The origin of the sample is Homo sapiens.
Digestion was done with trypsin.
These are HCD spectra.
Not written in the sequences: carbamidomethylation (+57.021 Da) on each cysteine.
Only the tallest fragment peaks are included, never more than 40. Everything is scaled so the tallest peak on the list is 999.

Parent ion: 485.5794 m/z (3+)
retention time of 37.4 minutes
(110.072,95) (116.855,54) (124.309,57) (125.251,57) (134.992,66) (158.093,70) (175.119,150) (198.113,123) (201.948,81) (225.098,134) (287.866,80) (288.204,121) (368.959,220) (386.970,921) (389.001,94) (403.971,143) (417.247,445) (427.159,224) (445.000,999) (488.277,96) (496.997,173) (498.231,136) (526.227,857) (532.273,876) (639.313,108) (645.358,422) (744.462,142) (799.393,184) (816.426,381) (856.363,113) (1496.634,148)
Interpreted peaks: 110.072 immonium H, 158.093 y1-17, 175.119 y1, 225.098 b2, 288.204 y2, 417.247 y3, 427.159 b4, 498.231 a5, 526.227 b5, 532.273 y4, 639.313 b6, 645.358 y5, 799.393 y7-17, 816.426 y7
Best candidate: HSSDVLGNLN[Deamidated]ELR (near certain)
Molecular formula: C60H99N19O23
Monoisotopic mass: 1453.7161 Da
Precursor mass error: +0.2 ppm
From protein: B-cell CLL/lymphoma 6 member B protein (BCL6B, Q8N143)
Protein's organism: Homo sapiens